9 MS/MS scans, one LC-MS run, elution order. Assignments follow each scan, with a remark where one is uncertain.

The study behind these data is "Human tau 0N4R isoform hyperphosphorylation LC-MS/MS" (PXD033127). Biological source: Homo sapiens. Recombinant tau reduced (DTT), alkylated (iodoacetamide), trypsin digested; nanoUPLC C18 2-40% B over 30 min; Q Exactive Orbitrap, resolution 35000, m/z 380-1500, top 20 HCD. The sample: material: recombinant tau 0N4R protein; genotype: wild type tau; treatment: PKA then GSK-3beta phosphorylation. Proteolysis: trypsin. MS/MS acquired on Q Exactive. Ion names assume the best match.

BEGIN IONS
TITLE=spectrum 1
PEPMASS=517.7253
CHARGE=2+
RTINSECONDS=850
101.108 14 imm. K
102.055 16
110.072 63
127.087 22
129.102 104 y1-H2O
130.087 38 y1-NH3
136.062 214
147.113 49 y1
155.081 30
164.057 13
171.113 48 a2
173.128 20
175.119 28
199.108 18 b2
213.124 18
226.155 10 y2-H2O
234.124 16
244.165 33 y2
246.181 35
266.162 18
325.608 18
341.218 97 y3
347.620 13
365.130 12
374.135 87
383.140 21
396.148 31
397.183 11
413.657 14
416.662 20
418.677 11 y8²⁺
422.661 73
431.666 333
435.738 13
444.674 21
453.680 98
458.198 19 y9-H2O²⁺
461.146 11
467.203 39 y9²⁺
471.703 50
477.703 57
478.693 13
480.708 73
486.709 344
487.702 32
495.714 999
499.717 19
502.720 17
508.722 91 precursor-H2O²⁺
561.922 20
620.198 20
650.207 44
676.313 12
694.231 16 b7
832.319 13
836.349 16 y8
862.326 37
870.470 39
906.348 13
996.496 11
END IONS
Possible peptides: {"TPPSSGEPPK with a calcium ion in place of two protons (+37.947 Da); the site is not settled": "40%"}

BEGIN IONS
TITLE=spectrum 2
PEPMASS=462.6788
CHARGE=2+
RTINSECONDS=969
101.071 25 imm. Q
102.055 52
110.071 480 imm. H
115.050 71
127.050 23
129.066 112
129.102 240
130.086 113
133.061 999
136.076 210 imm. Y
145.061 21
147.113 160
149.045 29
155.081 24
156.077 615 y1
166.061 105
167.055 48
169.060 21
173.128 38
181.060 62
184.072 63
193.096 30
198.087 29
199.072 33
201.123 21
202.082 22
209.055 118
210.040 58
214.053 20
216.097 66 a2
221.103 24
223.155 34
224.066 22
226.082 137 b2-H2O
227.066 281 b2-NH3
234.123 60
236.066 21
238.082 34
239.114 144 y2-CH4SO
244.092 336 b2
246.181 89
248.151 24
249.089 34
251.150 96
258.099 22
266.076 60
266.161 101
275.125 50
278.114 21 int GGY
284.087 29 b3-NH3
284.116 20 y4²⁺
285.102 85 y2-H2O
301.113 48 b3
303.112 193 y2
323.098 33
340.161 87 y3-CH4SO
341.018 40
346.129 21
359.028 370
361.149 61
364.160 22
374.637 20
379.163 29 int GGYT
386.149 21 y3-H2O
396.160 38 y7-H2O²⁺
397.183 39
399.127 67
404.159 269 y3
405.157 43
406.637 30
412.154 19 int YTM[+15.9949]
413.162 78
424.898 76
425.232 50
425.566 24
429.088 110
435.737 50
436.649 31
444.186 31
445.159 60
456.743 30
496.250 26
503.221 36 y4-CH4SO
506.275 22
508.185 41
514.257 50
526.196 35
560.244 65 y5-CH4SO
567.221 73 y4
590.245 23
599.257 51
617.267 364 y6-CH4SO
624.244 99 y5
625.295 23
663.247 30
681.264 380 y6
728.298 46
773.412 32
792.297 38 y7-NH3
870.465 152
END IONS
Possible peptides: {"DQGGYTM[+15.9949]H": "99%"}
Calculated mass: 923.3443 Da | Error: -1.4 ppm | Share of listed intensity explained: 46% | From protein: Microtubule-associated protein tau (MAPT, P10636)

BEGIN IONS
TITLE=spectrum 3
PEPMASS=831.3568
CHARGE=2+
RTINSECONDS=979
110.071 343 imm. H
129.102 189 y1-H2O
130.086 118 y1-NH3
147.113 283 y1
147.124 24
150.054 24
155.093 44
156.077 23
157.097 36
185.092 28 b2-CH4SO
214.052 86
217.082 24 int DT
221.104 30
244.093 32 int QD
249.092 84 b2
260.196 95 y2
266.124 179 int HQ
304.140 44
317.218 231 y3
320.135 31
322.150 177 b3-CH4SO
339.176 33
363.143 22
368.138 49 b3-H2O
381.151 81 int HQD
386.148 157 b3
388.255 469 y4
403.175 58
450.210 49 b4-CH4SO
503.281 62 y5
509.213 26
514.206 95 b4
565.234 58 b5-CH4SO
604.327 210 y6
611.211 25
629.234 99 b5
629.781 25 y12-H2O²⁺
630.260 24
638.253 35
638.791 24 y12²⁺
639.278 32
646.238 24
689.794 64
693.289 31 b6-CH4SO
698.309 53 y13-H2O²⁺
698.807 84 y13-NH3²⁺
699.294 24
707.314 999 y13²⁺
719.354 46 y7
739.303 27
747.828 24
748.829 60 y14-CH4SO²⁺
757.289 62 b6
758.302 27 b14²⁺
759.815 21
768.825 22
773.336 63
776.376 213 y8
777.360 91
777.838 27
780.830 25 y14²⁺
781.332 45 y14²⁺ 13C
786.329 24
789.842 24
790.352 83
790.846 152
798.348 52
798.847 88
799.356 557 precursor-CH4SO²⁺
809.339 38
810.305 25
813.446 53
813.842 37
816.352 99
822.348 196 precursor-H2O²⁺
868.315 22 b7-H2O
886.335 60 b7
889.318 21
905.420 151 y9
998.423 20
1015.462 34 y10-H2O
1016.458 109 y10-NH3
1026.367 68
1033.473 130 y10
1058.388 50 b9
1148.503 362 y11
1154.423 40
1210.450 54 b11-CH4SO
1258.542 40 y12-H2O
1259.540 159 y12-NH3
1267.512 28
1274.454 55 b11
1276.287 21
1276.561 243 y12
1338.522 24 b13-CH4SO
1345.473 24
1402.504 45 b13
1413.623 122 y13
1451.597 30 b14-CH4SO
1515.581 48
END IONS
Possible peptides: {"TM[+15.9949]HQDQEGDTDAGLK": "99%"}
Calculated mass: 1660.6999 Da | Error: -0.5 ppm | Share of listed intensity explained: 79% | From protein: Microtubule-associated protein tau (MAPT, P10636)

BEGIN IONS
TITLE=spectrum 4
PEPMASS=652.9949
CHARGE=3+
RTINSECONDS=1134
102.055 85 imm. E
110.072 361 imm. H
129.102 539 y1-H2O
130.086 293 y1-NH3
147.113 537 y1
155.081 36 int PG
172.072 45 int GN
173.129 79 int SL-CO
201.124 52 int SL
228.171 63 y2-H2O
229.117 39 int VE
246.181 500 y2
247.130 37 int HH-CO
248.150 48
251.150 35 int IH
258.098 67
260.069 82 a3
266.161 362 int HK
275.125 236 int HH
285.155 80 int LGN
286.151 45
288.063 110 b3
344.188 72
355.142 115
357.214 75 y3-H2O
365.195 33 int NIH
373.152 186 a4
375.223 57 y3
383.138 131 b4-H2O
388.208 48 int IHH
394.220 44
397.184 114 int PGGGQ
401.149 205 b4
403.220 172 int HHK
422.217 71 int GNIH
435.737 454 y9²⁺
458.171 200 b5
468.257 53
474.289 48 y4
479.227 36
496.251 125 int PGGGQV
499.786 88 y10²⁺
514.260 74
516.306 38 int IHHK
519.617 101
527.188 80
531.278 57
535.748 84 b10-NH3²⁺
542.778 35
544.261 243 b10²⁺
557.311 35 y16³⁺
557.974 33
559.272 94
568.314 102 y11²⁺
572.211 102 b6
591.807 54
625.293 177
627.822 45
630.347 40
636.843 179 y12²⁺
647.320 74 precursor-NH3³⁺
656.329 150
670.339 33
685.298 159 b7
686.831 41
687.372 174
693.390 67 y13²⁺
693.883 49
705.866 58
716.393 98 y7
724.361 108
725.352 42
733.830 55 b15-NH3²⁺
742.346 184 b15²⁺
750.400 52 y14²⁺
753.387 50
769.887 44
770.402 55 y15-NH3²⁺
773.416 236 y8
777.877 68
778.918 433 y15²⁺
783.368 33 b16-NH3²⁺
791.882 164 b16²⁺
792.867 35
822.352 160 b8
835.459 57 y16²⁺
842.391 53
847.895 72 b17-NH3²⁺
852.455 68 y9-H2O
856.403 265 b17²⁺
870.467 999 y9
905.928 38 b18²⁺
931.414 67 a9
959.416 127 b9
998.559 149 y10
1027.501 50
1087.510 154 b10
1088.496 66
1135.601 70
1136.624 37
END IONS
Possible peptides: {"C[+39.9949]GSLGNIHHKPGGGQVEVK": "70%"}

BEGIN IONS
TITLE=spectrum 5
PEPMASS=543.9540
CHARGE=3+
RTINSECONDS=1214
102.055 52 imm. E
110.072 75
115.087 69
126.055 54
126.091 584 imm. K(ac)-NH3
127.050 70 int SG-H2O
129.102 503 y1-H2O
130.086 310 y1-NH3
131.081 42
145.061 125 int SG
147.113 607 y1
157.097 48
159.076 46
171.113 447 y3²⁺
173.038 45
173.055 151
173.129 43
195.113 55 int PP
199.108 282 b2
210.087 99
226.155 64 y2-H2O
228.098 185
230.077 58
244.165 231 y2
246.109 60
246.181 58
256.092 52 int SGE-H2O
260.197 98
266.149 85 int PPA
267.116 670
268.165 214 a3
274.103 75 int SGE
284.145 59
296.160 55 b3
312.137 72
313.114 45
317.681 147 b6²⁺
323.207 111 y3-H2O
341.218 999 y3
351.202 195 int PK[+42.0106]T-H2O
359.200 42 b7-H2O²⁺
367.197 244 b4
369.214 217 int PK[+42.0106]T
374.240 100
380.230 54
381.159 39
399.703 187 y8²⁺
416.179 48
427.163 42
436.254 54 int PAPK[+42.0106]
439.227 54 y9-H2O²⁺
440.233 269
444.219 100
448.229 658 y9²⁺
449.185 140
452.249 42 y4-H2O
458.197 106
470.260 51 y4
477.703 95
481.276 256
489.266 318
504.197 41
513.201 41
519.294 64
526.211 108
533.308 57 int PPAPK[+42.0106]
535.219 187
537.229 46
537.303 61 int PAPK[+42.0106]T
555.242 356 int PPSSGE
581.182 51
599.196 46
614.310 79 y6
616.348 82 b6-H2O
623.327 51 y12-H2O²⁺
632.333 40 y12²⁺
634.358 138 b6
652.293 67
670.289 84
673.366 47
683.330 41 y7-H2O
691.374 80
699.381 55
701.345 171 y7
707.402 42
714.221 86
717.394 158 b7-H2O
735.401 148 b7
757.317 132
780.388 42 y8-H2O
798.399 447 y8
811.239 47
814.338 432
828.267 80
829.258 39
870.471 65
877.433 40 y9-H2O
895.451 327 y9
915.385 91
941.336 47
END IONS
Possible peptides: {"TPPAPK[+42.0106]TPPSSGEPPK": "90%"}
Calculated mass: 1628.8410 Da | Error: -0.5 ppm | Share of listed intensity explained: 62% | From protein: Microtubule-associated protein tau (MAPT, P10636)

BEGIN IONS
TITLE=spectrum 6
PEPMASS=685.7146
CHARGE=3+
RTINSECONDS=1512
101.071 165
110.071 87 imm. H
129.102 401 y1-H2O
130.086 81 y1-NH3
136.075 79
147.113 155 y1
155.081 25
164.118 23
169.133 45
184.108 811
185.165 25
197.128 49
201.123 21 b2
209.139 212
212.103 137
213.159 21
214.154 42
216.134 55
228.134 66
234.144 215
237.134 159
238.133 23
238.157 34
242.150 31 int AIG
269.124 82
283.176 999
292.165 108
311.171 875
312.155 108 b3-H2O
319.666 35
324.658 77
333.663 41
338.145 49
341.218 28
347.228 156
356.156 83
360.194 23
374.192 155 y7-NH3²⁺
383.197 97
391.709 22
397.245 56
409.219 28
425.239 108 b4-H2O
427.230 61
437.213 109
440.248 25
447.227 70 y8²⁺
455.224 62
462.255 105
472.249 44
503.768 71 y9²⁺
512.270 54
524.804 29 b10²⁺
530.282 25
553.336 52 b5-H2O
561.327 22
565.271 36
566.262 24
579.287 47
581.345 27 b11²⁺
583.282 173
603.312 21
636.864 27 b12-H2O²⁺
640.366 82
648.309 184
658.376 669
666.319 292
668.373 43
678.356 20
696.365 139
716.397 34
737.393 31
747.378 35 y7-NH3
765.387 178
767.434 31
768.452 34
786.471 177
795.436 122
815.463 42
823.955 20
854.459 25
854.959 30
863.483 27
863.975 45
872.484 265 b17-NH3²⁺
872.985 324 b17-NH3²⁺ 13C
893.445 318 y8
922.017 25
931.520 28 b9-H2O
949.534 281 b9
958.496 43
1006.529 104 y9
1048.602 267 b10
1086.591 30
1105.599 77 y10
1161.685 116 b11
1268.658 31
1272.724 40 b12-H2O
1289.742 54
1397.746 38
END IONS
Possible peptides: {"TVEIKAIGHVIEEGGVKM[+15.9949]K via the M+1 peak": "30%"}

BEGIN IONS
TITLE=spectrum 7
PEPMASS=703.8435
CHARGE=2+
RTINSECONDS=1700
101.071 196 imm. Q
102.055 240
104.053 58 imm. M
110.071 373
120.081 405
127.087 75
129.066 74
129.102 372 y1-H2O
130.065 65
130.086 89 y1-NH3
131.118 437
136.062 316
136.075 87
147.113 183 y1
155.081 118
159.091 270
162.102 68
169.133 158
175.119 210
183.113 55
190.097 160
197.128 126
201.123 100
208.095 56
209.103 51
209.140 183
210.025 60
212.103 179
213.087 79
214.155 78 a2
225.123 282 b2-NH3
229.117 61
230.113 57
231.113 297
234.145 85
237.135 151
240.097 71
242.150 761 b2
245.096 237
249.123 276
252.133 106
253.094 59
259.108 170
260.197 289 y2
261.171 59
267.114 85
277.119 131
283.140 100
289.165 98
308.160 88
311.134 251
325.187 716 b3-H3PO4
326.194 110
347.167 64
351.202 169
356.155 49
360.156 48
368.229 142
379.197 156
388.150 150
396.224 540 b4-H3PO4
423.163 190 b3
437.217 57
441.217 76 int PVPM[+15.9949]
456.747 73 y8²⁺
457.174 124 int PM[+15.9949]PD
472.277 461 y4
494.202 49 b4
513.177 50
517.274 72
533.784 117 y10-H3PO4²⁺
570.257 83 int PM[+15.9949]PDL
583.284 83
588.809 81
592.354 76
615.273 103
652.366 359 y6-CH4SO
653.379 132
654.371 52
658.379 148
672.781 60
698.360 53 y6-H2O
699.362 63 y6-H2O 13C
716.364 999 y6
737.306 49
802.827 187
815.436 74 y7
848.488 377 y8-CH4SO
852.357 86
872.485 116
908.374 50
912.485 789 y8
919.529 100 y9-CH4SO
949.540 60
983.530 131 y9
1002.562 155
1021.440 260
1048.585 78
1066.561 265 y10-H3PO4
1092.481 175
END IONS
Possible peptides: {"LQT[+79.9663]APVPM[+15.9949]PDLK via the M+1 peak": "95%"}
Calculated mass: 1404.6724 Da | Share of listed intensity explained: 46% | From protein: Microtubule-associated protein tau (MAPT, P10636)

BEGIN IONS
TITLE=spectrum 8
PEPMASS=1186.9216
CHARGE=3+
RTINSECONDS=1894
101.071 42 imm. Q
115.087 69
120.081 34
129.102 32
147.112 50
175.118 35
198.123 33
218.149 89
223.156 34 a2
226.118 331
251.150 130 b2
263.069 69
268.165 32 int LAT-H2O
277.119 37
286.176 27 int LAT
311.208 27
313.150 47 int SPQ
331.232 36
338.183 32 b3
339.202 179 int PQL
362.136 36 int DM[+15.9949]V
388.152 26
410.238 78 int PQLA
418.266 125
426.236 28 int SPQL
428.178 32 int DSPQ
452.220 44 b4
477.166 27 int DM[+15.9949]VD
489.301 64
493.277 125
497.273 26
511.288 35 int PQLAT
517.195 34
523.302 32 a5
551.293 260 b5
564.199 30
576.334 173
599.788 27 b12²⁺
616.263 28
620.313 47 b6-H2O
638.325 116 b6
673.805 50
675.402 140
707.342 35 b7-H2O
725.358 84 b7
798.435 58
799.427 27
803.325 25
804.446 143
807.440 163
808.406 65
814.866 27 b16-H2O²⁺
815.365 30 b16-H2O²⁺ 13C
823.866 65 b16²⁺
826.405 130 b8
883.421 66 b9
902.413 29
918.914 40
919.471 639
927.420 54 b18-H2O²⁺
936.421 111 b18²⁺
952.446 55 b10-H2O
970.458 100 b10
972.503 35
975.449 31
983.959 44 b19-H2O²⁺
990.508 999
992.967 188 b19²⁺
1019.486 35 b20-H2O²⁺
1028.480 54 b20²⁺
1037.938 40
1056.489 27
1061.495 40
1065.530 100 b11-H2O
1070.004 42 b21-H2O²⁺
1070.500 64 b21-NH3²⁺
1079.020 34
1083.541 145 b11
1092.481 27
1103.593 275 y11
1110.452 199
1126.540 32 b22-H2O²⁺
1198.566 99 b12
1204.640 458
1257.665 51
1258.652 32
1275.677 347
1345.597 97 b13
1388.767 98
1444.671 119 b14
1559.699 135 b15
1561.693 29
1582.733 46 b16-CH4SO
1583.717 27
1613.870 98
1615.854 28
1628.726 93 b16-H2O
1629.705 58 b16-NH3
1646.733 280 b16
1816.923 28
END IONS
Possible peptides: {"HLSNVSSTGSIDM[+15.9949]VDSPQLATLADEVSASLAKQ[+0.9840]GL": "85%"}
Calculated mass: 3557.7407 Da | Error: +0.6 ppm | Share of listed intensity explained: 42% | From protein: Microtubule-associated protein tau (MAPT, P10636)

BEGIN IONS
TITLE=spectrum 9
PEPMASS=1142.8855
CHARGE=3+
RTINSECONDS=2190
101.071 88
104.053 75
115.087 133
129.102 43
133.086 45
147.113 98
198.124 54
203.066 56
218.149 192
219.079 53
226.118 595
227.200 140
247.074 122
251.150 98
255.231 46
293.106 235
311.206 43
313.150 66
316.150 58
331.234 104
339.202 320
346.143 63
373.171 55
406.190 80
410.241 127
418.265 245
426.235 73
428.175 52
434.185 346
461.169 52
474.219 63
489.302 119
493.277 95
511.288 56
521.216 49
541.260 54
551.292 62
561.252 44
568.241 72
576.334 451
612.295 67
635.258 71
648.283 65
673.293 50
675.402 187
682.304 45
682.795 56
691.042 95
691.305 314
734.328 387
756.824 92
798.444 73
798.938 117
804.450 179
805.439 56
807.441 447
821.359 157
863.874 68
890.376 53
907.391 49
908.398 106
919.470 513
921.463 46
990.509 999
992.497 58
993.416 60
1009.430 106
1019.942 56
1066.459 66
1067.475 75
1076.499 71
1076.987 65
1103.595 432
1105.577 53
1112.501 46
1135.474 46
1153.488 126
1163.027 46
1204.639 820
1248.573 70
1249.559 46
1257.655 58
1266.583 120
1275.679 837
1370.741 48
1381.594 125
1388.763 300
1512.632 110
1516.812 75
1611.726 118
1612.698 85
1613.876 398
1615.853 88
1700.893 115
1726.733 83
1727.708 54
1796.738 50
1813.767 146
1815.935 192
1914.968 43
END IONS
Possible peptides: no peptide assigned